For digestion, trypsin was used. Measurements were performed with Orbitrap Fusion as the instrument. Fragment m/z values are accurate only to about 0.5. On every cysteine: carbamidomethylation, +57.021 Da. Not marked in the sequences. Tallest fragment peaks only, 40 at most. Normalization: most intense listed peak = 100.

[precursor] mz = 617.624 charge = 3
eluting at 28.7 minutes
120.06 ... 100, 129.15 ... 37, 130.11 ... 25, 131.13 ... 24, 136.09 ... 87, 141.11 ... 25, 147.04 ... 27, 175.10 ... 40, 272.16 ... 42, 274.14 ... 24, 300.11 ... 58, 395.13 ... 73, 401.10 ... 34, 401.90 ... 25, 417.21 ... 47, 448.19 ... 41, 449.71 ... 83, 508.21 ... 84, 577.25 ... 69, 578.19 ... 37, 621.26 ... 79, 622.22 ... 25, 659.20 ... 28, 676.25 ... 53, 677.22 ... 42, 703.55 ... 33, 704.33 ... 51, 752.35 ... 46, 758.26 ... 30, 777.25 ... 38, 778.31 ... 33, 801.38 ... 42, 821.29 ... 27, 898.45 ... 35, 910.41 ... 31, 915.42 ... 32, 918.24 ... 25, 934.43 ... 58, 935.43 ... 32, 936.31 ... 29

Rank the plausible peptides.
EEFRDVCYMLLGYR
Match probability: 0.99
Other contenders: none found

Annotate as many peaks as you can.
120.06: immonium F, 136.09: immonium Y, 508.21: y4, 621.26: y5, 395.13: y3, 752.35: y6, 175.10: y1, 915.42: y7, 758.26: b6-H2O, 659.20: b5-H2O, 918.24: b7-H2O, 622.22: y5 isotope

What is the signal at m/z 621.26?
Peak m/z 621.26 -> y5: the last 5 residues (LLGYR), charge 1+.

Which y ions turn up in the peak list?
y1, y3, y4, y5, y6 and y7.

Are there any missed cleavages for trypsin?
Cleavage did not occur after R4; the total is 1.